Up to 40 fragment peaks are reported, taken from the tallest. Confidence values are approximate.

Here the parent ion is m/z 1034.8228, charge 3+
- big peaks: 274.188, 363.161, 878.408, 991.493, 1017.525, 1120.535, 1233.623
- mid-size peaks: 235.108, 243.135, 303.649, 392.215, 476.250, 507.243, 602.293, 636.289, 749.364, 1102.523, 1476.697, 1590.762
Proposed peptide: AYQISQFDEPIGYNGWIEIELEDGSTK 99%
Elemental formula: C140H204N32O48
Calculated mass: 3101.4506 Da
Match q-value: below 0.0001
Taxon: Streptococcus mutans
Precursor neutral mass: 3101.447 Da
Residues whose order the peaks leave open: A1-Y2, S5-Y13, G15-W16, G24-K27
Assigned peaks: 235.108 (b2), 243.135 (internal-IE), 363.161 (b3), 392.215 (y4), 476.250 (b4), 507.243 (y5), 602.293 (internal-PIGYNG), 636.289 (y6), 749.364 (y7), 878.408 (y8), 991.493 (y9), 1102.523 (y10-H2O), 1120.535 (y10), 1233.623 (y11), 1476.697 (y13), 1590.762 (y14)

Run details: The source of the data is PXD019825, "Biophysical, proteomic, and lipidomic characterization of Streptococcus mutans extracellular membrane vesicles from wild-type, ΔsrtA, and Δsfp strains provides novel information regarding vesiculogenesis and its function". The sample was sourced from Streptococcus mutans serotype C. Sample details: material: cytoplasmic membrane; medium: Terleckyj defined medium; genotype: sfp deletion. Peptides were generated by digestion with trypsin. Instrument of acquisition: Q Exactive HF.